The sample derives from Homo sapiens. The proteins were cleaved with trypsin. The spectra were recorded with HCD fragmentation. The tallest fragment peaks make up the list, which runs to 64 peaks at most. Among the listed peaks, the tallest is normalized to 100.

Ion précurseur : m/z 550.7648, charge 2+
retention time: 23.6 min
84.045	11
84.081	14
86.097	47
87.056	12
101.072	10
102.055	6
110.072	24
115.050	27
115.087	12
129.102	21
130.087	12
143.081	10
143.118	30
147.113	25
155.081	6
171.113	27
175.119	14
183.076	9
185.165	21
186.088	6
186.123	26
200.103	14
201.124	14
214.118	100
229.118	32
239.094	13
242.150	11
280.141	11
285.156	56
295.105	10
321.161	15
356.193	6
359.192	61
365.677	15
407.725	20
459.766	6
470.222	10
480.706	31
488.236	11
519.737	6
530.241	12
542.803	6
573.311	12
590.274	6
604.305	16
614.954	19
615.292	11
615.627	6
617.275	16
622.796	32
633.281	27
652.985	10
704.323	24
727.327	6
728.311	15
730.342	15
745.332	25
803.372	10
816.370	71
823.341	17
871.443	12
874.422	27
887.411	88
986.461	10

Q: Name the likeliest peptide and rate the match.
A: (+43.01)-AVAAQEEPDK
ID confidence: 99%
Next best: none close

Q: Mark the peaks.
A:
84.05 → immonium E-H2O
84.08 → immonium K-NH3
87.06 → a1
101.07 → immonium Q
102.06 → immonium E
115.05 → b1
115.09 → int(AA-CO)
129.10 → y1-H2O
130.09 → y1-NH3
143.08 → int(AA)
143.12 → int(VA-CO)
147.11 → y1
171.11 → int(VA)
186.12 → a2
200.10 → int(AQ)
214.12 → b2
242.15 → int(VAA)
285.16 → b3
356.19 → b4
359.19 → y3
470.22 → y4-H2O
488.24 → y4
617.28 → y5
727.33 → y6-H2O
728.31 → y6-NH3
745.33 → y6
816.37 → y7
887.41 → y8

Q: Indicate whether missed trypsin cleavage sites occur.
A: Zero missed sites.

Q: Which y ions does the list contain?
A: y1, y3, y4, y5, y6, y7 and y8.

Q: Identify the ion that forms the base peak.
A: Peak m/z 214.118 -> b2: the first 2 residues (AV), charge 1+.